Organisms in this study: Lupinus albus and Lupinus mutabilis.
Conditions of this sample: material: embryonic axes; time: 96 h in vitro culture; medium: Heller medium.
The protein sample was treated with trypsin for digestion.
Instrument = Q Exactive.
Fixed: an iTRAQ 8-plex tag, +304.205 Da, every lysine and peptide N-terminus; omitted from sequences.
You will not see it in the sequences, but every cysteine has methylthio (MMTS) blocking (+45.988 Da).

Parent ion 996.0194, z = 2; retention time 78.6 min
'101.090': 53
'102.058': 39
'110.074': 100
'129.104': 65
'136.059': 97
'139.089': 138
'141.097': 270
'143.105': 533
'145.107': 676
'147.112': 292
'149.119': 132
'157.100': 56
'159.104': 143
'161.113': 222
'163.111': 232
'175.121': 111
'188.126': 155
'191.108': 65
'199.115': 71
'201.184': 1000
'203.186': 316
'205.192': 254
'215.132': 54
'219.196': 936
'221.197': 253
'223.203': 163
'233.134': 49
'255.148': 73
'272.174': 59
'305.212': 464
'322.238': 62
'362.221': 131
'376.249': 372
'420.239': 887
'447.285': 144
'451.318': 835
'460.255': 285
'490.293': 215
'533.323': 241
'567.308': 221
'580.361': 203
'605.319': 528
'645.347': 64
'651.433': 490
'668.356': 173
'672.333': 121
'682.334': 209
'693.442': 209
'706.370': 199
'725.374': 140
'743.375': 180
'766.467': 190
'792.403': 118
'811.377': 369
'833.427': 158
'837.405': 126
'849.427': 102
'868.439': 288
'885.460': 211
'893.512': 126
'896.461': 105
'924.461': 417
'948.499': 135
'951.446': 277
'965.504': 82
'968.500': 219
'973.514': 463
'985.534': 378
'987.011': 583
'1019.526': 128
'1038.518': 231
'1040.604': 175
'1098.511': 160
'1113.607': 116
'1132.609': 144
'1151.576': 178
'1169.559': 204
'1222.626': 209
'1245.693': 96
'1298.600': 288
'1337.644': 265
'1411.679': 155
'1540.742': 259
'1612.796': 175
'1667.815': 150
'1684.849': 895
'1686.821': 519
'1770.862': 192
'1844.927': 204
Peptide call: NADTMNFAEIEK (0.98)
Modifications: only the fixed ones
Formula: C72[13C]14H139N21[15N]2O28S
Matched intensity: 23%
Backbone bonds with an ion: 10 of 11
Peak assignments: 451.318: y1 +K, 580.361: y2 +E, 693.442: y3 +I, 893.512: y5 +AE, 1040.604: y6 +F, 490.293: b2 +NA, 605.319: b3 +D, 706.370: b4 +T, 837.405: b5 +M, 951.446: b6 +N, 1098.511: b7 +F, 1169.559: b8 +A, 1298.600: b9 +E, 1411.679: b10 +I, 1540.742: b11 +E, 987.011: precursor-H2O^2+, 305.212: tag ion